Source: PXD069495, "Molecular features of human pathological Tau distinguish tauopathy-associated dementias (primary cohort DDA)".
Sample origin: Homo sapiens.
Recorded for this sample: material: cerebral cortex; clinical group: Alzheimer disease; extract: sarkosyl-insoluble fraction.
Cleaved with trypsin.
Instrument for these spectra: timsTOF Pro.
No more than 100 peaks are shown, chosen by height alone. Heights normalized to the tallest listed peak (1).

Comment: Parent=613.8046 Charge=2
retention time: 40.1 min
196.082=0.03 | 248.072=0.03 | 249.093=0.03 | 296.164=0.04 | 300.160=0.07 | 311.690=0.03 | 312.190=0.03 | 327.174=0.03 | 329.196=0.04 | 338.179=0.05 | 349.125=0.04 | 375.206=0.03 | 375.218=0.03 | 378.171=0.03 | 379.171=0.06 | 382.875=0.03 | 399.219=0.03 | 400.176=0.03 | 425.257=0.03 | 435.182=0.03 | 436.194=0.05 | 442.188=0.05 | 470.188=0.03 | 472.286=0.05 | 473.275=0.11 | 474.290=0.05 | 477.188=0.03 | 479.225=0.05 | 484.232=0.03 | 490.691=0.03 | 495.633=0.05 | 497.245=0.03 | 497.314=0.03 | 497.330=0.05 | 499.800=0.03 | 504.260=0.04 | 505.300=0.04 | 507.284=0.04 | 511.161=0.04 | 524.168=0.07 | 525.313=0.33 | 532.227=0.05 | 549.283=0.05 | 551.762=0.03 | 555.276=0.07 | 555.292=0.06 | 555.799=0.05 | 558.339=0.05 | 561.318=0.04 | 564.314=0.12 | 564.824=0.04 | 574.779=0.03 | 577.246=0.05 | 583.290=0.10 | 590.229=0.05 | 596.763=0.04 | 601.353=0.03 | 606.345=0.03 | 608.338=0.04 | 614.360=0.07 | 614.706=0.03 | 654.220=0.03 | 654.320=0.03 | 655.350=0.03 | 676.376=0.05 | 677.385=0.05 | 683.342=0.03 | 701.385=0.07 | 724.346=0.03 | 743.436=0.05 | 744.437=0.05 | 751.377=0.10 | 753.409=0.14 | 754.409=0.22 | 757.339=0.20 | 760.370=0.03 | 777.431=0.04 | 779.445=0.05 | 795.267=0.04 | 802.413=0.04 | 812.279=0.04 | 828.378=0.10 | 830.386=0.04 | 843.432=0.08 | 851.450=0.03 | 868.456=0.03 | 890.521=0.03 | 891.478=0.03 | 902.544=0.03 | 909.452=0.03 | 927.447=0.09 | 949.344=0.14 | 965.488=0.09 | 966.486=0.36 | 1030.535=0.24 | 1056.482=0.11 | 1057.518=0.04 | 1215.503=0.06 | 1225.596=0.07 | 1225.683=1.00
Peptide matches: {"AVEVAC[Propionamide]YVC[Propionamide]K": "probable"}
From protein: Dual specificity mitogen-activated protein kinase kinase 4 (MAP2K4, P45985); Location: 374-383; Taxon: Homo sapiens; Precursor neutral mass: 1225.595 Da; Stretches of unproven order: A1-V2, Y7-K10
Fragment annotation: b3 = 300.16, y5^2+ = 379.17, b4 = 399.22, y4 = 583.29, y5 = 757.34, y6 = 828.38, y7 = 927.45, y8 = 1056.48